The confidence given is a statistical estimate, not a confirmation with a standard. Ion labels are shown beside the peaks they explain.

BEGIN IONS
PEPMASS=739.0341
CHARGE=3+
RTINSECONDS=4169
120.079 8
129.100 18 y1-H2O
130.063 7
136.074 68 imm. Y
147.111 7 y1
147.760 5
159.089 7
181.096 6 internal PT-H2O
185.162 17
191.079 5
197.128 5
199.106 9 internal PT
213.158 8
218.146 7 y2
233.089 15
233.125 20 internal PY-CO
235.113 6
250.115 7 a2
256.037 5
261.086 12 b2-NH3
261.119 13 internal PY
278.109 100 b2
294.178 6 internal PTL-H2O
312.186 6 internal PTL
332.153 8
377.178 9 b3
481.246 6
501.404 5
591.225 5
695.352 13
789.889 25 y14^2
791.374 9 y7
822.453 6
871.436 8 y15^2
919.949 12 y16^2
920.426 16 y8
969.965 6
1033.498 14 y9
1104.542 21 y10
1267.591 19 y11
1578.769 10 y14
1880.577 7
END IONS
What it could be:
  YNVPYPTLYAIESENKDAK (high, 99%)
PTMs: none | Formula: C101H151N23O33 | Calculated mass: 2214.0845 Da | Error: -1.8 ppm | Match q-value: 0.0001

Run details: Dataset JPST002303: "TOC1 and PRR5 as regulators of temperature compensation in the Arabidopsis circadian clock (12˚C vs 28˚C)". The biological material was derived from Arabidopsis thaliana. Digestion protease: trypsin. Fragmentation was carried out by HCD, with Orbitrap Exploris 480 as the instrument.